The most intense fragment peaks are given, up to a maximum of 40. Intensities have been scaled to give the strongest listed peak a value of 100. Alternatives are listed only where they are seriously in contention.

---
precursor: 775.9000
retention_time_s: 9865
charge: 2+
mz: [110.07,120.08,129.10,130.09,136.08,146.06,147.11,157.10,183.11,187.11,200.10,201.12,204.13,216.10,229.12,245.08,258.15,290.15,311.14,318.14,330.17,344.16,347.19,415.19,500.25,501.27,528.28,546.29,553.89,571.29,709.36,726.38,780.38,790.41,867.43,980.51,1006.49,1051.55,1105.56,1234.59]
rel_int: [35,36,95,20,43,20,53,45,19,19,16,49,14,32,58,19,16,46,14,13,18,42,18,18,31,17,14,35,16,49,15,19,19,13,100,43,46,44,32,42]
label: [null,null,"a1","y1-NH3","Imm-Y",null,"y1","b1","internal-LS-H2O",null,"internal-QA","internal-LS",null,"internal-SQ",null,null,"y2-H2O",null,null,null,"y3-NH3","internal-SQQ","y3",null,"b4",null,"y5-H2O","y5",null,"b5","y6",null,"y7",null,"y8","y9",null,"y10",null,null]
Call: (+43.01)-ISQQALSAYAQAEK
Probability correct: 0.90
Elemental formula: C66H107N19O24 | Error: +7.6 ppm | From protein: Tetratricopeptide repeat protein 5 (TTC5, Q8N0Z6) | Protein positions: 202-215 | Observed mass: 1549.785 Da | Order not fixed by the main ion series: S2-Q4, A10-Q11, A12-E13

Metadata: The origin of the sample is Homo sapiens. Recorded for this sample: strain: HEK293T; material: cells; method: Q Exactive, data-dependent MS/MS. Enzymatic digestion was performed using trypsin. Fragmentation was carried out by HCD.